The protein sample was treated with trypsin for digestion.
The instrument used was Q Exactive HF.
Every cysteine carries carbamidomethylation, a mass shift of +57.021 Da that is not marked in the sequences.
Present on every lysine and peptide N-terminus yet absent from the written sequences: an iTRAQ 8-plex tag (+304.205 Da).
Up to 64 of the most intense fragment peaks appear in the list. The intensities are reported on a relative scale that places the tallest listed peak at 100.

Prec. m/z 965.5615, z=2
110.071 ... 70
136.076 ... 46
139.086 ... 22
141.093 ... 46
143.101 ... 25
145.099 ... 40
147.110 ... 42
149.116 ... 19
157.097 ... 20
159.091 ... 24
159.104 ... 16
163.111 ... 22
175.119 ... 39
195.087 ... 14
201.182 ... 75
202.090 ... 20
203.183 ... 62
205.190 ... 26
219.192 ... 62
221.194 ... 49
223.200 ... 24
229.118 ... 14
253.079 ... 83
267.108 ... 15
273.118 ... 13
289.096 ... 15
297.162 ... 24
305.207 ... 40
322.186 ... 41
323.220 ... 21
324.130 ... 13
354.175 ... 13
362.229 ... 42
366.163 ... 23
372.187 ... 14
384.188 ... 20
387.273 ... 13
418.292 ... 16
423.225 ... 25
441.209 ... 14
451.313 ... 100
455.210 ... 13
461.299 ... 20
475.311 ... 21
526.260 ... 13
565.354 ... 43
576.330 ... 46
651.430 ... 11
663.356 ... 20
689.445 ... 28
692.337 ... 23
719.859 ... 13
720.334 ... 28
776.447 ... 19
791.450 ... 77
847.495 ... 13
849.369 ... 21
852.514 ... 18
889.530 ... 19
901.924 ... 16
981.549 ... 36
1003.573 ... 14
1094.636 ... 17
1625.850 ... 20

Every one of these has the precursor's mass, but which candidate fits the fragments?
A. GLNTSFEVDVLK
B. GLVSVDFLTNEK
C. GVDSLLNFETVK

GVDSLLNFETVK (C).

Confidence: 0.99
Fragment assignments: {"451.313": "y1 +K", "651.430": "y3 +TV", "362.229": "b1 +G", "461.299": "b2 +V", "576.330": "b3 +D", "663.356": "b4 +S", "776.447": "b5 +L", "889.530": "b6 +L", "1003.573": "b7 +N"}